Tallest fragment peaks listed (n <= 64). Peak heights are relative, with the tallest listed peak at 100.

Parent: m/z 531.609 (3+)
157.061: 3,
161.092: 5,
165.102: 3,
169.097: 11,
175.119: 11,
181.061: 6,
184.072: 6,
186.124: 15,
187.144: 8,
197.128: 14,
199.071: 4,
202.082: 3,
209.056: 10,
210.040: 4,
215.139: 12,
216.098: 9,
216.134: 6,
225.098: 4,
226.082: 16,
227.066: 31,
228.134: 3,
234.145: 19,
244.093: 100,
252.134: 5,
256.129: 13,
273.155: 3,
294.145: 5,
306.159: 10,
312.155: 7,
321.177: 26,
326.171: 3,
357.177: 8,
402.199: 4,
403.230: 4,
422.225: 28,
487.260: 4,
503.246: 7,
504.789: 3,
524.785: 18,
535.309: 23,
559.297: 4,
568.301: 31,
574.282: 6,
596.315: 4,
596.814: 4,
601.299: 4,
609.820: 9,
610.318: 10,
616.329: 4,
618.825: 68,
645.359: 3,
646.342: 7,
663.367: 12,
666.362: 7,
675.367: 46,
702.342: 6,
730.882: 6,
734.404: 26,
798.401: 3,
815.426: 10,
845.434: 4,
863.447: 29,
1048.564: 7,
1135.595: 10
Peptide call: DQITSK(cam)EAQLTSSK
ID confidence: 90%
PTMs: carbamidomethylation on K6
Formula: C65H113N19O27
Theoretical neutral mass: 1591.8053 Da
Matched intensity: 78%
Protein: DNA repair protein RAD50 (RAD50, Q92878)
Species: Homo sapiens
Neutral mass: 1591.805 Da
Interpreted peaks: 161.09 y(3)^2; 187.14 int IT-CO; 197.13 int IT-H2O; 215.14 int IT; 216.10 a(2); 216.13 y(2)-H2O; 226.08 b(2)-H2O; 227.07 b(2)-NH3; 234.15 y(2); 244.09 b(2); 273.16 int SK(cam); 321.18 y(3); 357.18 b(3); 402.20 int SK(cam)E; 422.23 y(4); 503.25 int TSK(cam)E; 524.79 y(9)^2; 535.31 y(5); 559.30 y(10)-H2O^2; 568.30 y(10)^2; 609.82 y(11)-H2O^2; 610.32 y(11)-NH3^2; 618.83 y(11)^2; 645.36 y(6)-H2O; 646.34 y(6)-NH3; 663.37 y(6); 666.36 y(12)-H2O^2; 675.37 y(12)^2; 730.88 y(13)-NH3^2; 734.40 y(7); 845.43 y(8)-H2O; 863.45 y(8); 1048.56 y(9); 1135.60 y(10)

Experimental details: The sample comes from Homo sapiens. Digestion protease: trypsin. The instrument used was Orbitrap Exploris 480. Fragment peaks have been charge-reduced to 1+ wherever their charge could be determined.